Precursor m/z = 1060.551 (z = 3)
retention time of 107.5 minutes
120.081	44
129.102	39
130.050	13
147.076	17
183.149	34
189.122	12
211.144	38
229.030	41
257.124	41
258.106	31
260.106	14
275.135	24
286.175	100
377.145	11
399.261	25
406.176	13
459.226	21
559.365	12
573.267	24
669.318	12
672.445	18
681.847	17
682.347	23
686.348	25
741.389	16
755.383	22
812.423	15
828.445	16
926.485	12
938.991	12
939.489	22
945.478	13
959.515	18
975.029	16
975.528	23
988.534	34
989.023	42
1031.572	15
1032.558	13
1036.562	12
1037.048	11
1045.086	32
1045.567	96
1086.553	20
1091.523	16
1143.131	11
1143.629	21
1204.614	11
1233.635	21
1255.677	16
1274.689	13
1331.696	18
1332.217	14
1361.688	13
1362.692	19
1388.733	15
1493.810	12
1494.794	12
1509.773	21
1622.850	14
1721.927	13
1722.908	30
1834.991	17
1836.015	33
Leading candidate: KFDGILGMAYPRISVNNVLPVFDNLMQQ - 0.90
Chemical formula: C144H227N37O40S2
Bonds covered: 7 of 27
Neutral mass: 3178.631 Da
Matched peaks: 120.08 (Imm-F); 130.05 (y1-NH3); 147.08 (y1); 257.12 (y2-H2O); 258.11 (y2-NH3); 275.14 (y2); 406.18 (y3); 938.99 (b17 2+); 939.49 (b17 2+ 13C); 988.53 (b18 2+); 1036.56 (b19-NH3 2+); 1045.09 (b19 2+); 1091.52 (y9); 1143.13 (b21 2+); 1143.63 (b21 2+ 13C); 1204.61 (y10); 1331.70 (b12-H2O)
Probably co-isolated: KFVALIC[Carbamidomethyl]EASGGGAFLVLPLG (2+, m/z 1060.09): 189.12 (y2); 286.18 (y3); 399.26 (y4); 559.37 (b5); 672.45 (b6); 1032.56 (b9); 1233.64 (b12); 1361.69 (b14)

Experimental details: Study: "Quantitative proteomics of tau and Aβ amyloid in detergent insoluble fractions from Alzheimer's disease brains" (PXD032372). Sample from Homo sapiens. The sample: material: frontal cortex; clinical group: Alzheimer's disease. Proteins were cut into peptides with Lys-N. Acquired on Orbitrap Eclipse with HCD.